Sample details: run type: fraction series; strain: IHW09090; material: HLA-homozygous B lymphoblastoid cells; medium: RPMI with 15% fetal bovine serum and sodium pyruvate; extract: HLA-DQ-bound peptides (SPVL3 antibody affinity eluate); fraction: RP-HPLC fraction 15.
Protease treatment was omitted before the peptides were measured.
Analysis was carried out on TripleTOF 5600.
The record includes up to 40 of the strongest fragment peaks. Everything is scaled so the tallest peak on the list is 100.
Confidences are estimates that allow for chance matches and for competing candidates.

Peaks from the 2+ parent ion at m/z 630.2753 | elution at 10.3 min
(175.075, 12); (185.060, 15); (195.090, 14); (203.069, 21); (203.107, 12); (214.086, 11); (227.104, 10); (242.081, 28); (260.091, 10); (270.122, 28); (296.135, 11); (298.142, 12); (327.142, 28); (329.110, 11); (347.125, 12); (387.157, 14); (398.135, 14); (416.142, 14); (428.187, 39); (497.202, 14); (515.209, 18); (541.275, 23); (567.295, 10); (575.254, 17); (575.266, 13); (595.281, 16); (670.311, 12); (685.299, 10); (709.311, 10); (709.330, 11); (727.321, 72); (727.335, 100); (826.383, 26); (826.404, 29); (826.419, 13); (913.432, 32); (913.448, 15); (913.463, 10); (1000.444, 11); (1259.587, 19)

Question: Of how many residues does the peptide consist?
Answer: The peptide has 13 residues.

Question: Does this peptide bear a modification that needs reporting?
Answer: Negative.

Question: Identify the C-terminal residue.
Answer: Asparagine, written N.

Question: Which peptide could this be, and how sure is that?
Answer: {"DSGSSVGEITGHN": "secure"}

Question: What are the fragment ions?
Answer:
ion	m/z
y7	727.335
y4	428.187
y9	913.432
y8	826.404
y3	327.142
y2	270.122
b3-H2O	242.081
y5	541.275
b2	203.069
b6-H2O	515.209
b2-H2O	185.060
b5-H2O	416.142
internal GH	195.090
b4	347.125
a2	175.075
y6	670.311
y7-H2O	709.330
internal TGH	296.135
b4-H2O	329.110
y10	1000.444
b3	260.091

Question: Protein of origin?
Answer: WD repeat-containing protein 1 (WDR1, O75083), residues 134 to 146.